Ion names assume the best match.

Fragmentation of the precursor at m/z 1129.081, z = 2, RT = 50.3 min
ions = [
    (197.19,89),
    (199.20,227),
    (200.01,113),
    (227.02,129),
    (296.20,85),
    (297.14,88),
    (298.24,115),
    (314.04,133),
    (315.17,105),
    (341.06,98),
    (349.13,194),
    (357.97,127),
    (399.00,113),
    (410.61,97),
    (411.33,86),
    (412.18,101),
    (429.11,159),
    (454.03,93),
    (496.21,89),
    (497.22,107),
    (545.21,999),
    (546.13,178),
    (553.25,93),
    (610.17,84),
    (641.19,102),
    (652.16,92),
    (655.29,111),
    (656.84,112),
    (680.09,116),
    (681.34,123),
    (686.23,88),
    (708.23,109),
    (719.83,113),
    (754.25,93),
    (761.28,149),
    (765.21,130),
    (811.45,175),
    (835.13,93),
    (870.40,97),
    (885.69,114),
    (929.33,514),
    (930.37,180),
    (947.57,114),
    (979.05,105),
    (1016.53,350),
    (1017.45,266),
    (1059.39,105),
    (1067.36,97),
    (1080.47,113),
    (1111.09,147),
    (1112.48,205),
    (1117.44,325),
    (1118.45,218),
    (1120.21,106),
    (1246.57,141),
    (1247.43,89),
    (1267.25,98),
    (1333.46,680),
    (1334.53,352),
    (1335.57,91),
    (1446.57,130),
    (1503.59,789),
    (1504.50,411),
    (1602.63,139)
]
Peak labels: y3 (349.13); y5 (545.21); y7 (761.28); y9 (929.33); y10 (1016.53); y11 (1117.44); y12 (1246.57); y13 (1333.46); y14 (1446.57); y15 (1503.59); y16 (1602.63); b2 (227.02); b3 (298.24); b6 (655.29); b7 (754.25); b8 (811.45); a2 (199.20); a11 (1112.48); precursor-H2O^2 (1120.21); y5 isotope (546.13); y9 isotope (930.37); y10 isotope (1017.45); y11 isotope (1118.45); y12 isotope (1247.43); y13 isotope (1334.53); y15 isotope (1504.50)
Plausible peptides: {"IIAQNDVGLSETSPASEPVVCK": "90%"}
Mods: none
Formula: C96H161N25O35S
Calculated mass: 2256.1308 Da
Backbone bonds with an ion: 13 of 21
Organism: Homo sapiens
Observed mass: 2256.147 Da
Residues the ladder does not order: Q4-D6, P14-A15, S16-E17, P18-V19, V20-K22

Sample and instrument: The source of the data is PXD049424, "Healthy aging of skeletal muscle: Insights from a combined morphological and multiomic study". The sample derives from Homo sapiens. Cryosections lysed in SDS buffer with sonication, reduced (TCEP), alkylated (IAA), S-Trap trypsin digestion; nano-LC C18 120 min gradient, DIA acquisition on Orbitrap with iRT standards; MaxQuant library-based LFQ. Conditions of this sample: material: skeletal muscle biopsy; clinical group: healthy (no neuromuscular disorder); extract: whole tissue protein lysate, tryptic digest. The proteins had been digested by trypsin. Instrument and fragmentation method: Orbitrap Fusion Lumos, HCD. Low-resolution MS/MS; allow 0.5 m/z on fragment masses.